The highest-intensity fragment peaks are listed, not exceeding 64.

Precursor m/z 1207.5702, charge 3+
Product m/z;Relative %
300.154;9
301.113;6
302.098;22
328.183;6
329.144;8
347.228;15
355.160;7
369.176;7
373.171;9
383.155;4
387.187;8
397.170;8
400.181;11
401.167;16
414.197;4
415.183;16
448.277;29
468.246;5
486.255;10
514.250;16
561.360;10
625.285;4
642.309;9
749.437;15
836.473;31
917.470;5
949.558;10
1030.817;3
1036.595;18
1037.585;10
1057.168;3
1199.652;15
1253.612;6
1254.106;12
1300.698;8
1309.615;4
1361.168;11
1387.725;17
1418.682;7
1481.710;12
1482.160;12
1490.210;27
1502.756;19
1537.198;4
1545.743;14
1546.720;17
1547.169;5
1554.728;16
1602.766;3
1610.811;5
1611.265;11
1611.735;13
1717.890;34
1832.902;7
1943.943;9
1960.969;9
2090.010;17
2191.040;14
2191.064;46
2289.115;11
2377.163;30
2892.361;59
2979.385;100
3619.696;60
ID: VDNALQ[+0.9840]SGNSQESVTEQDSKDSTYSLSSTLTLSK - medium, 70%; alternatively VDN[+0.9840]ALQSGNSQESVTEQDSKDSTYSLSSTLTLSK - very low, 10%
The fragments leave the site open.
Matched peaks, taking the likeliest candidate:
- y3, 347.228
- y4, 448.277
- y5, 561.360
- y7, 749.437
- y8, 836.473
- y9, 949.558
- y10, 1036.595
- y11, 1199.652
- y12, 1300.698
- y13, 1387.725
- y14, 1502.756
- y16, 1717.890
- y17, 1832.902
- y18, 1960.969
- y19, 2090.010
- y20, 2191.064
- y22, 2377.163
- y23 2+, 1253.612
- y25 2+, 1361.168
- y27, 2892.361
- y28, 2979.385
- y28 2+, 1490.210
- y29 2+, 1554.728
- y30 2+, 1611.265
- b3, 329.144
- b4, 400.181
- b6, 642.309
- y18-NH3, 1943.943
- y30-NH3 2+, 1602.766
- b4-NH3, 383.155
- b6-NH3, 625.285
- int DNA, 301.113
- int LQ[+0.9840]SG, 387.187
- int DNAL, 414.197
- y23 2+ isotope, 1254.106

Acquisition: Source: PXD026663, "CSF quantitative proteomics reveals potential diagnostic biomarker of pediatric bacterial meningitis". The sample under study is from Homo sapiens. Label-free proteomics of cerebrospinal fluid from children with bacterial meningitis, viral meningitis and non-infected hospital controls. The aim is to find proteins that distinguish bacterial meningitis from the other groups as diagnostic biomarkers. Conditions of this sample: material: cerebrospinal fluid. Protease for the digest: trypsin. Acquired on Q Exactive. The software merged each recognised isotope cluster into one peak at charge 1.